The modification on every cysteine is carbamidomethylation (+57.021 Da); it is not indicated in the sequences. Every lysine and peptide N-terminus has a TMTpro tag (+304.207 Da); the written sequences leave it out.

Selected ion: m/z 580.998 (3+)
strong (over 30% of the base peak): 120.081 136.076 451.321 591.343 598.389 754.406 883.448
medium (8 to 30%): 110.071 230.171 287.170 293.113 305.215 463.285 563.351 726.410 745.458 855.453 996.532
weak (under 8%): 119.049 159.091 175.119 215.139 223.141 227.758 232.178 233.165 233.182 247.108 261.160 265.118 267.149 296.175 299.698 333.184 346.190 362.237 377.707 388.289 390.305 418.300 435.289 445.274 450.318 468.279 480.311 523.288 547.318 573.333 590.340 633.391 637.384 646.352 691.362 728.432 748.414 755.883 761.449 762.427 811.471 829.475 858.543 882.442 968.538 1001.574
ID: GTQYELFFK
Confidence: 0.99
Theoretical neutral mass: 1739.9744 Da
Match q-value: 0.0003
Observed mass: 1739.972 Da
Fragment matches:
451.321 → y1
598.389 → y2
299.698 → y2²⁺
745.458 → y3
858.543 → y4
362.237 → b1
463.285 → b2
591.343 → b3
754.406 → b4
883.448 → b5
996.532 → b6
728.432 → y3-NH3
445.274 → b2-H2O
573.333 → b3-H2O
435.289 → a2
563.351 → a3
726.410 → a4
855.453 → a5
968.538 → a6
233.165 → LF-CO internal
261.160 → LF internal
265.118 → YE-CO internal
293.113 → YE internal
120.081 → Imm-F
136.076 → Imm-Y
305.215 → cleaved tag

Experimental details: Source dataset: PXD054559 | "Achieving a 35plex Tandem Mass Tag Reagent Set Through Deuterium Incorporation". Sample species: Homo sapiens. Recorded for this sample: material: cells. Proteins were digested with trypsin. MS2 fragmentation method: HCD.